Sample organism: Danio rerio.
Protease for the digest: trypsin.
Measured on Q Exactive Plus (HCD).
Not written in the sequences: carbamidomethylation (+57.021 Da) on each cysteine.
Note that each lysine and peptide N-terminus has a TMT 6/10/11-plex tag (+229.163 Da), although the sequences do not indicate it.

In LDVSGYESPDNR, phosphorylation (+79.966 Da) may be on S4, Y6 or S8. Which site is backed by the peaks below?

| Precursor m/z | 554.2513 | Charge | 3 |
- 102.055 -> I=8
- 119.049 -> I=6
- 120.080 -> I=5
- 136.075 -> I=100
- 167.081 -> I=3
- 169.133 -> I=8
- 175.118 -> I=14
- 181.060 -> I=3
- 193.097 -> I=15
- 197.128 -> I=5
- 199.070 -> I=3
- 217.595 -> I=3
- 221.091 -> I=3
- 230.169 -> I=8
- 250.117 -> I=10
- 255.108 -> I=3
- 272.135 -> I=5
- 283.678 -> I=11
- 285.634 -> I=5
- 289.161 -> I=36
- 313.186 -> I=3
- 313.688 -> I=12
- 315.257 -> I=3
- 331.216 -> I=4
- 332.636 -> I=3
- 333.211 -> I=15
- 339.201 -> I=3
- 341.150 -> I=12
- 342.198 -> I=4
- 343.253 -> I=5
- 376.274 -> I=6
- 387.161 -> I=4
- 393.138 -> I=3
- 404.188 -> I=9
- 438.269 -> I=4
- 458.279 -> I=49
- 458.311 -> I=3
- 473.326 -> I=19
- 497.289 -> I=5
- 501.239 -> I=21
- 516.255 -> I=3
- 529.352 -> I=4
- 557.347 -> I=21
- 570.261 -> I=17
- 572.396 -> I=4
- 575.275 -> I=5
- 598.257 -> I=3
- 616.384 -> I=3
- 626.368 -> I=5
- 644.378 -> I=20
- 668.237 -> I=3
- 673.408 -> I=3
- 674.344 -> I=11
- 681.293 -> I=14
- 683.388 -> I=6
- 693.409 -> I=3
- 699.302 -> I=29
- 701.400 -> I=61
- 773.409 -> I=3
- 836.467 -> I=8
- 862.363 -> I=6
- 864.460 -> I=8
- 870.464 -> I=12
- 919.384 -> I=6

The modified site is S8, giving LDVSGYES(ph)PDNR. Checked against y5 at 668.237 and b6 at 864.460: S8 fits, no fit for Y6. Placement on S8 fits b4 at 644.378, b5 at 701.400 and b6 at 864.460; placement on S4 does not.

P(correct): 0.99
Peaks accounted for:
102.055: Imm-E
136.075: Imm-Y
175.118: y1
193.097: internal GY-CO
221.091: internal GY
230.169: cleaved tag
272.135: y2-NH3
285.634: y5-H3PO4 2+
289.161: y2
315.257: a1
343.253: b1
387.161: y3-NH3
404.188: y3
458.279: b2
501.239: y4
529.352: a3
557.347: b3
570.261: y5-H3PO4
616.384: a4
626.368: b4-H2O
644.378: b4
668.237: y5
673.408: a5
683.388: b5-H2O
699.302: y6-H3PO4
701.400: b5
836.467: a6
862.363: y7-H3PO4
864.460: b6
919.384: y8-H3PO4